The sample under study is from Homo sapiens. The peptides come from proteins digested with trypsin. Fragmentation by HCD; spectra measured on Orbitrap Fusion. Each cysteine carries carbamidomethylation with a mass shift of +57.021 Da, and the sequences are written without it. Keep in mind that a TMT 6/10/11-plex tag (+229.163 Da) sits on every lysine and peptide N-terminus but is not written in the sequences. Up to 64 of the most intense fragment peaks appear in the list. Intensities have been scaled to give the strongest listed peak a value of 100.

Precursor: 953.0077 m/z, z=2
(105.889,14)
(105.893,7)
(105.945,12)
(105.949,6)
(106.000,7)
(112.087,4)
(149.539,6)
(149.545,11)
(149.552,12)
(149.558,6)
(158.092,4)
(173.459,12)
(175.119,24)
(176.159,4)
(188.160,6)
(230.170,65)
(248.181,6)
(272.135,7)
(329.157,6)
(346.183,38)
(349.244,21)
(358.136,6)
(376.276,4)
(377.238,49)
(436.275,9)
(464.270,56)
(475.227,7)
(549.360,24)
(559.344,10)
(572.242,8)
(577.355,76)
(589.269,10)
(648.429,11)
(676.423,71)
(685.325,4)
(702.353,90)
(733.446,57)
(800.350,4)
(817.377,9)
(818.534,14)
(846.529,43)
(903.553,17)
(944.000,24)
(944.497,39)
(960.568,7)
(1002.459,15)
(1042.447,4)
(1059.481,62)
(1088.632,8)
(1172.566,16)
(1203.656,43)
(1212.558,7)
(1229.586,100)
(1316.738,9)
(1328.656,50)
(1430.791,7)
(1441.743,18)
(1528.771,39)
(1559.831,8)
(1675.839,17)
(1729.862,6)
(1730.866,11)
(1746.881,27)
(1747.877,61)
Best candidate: FSLVGIGGQDLNEGNR
Confidence in the match: near certain, 99%
Lower-ranked matches: none in contention
Modifications: only the fixed ones
Monoisotopic mass: 1903.9955 Da
Protein: Plastin-2 (LCP1, P13796)
Location: 473-488
Protein's organism: Homo sapiens
Precursor neutral mass: 1904.001 Da
Ion assignments:
mz,ion
1229.586,y12
702.353,y6
577.355,b3
676.423,b4
230.170,tag ion
1059.481,y10
733.446,b5
464.270,b2
1328.656,y13
377.238,b1
1203.656,b10
846.529,b6
944.497,prec-NH3++
1528.771,y15
346.183,y3
549.360,a3
944.000,prec-H2O++
175.119,y1
349.244,a1
1441.743,y14
903.553,b7
1172.566,y11
1002.459,y9
818.534,a6
648.429,a4
559.344,b3-H2O
589.269,y5
436.275,a2
817.377,y7
1316.738,b11
572.242,y5-NH3
1088.632,b9
1559.831,b13
960.568,b8
1430.791,b12
475.227,y4
272.135,y2-NH3
1212.558,y12-NH3
358.136,internal GGQD
329.157,y3-NH3
1042.447,y10-NH3
800.350,y7-NH3
685.325,y6-NH3
112.087,imm(R-NH3)
158.092,y1-NH3